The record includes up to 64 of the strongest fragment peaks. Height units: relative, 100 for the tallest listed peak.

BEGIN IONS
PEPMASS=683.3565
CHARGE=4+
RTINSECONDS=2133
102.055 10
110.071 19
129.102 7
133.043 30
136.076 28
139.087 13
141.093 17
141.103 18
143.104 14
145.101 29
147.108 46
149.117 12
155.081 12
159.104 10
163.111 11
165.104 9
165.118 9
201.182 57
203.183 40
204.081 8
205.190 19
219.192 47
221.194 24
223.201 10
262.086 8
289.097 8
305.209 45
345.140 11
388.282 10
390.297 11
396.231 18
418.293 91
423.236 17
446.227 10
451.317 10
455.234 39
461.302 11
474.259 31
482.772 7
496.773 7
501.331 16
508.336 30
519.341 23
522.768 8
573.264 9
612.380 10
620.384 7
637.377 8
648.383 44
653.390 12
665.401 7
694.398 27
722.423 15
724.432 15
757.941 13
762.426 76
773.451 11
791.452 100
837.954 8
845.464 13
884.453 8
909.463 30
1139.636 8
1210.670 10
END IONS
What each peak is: E immonium = 102.055, C(cam) immonium = 133.043, Y immonium = 136.076, internal-PG = 155.081, internal-NM[Oxidation] = 262.086, internal-C[Carbamidomethyl]AG = 289.097, cleaved tag = 305.209, internal-TEN = 345.140, a1 = 390.297, y5++ = 396.231, b1 = 418.293, y1 = 451.317, b2-H2O = 501.331, y2 = 508.336, b2 = 519.341, y6++ = 612.380, a3 = 620.384, y3 = 637.377, b3 = 648.383, internal-GYK[iTRAQ8plex] = 653.390, y4 = 694.398, y8++ = 722.423, y9++ = 757.941, b4 = 762.426, y5-H2O = 773.451, y5 = 791.452, y10++ = 837.954, b5-CH4SO = 845.464, b5 = 909.463
Candidate peptides:
- [iTRAQ8plex]-ITENM[Oxidation]FC[Carbamidomethyl]AGYK[iTRAQ8plex]PGEGK[iTRAQ8plex]	90%
Chemical formula: C99[13C]21H192N29[15N]3O35S2
Precursor mass error: -11.6 ppm
Explained intensity: 54%
Backbone bonds with an ion: 14 of 15
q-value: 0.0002
Source protein: Prothrombin (F2, A0A452FX21)
Residues: 545-560
Species: Capra hircus

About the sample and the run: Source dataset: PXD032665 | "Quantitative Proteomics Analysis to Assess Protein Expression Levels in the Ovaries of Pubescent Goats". The sample was sourced from Capra hircus. Sample details: strain: Anhui white goat; material: ovary; itraq mix: prepubertal and pubertal ovaries. Proteolysis was carried out with trypsin. Instrument for these spectra: Q Exactive HF.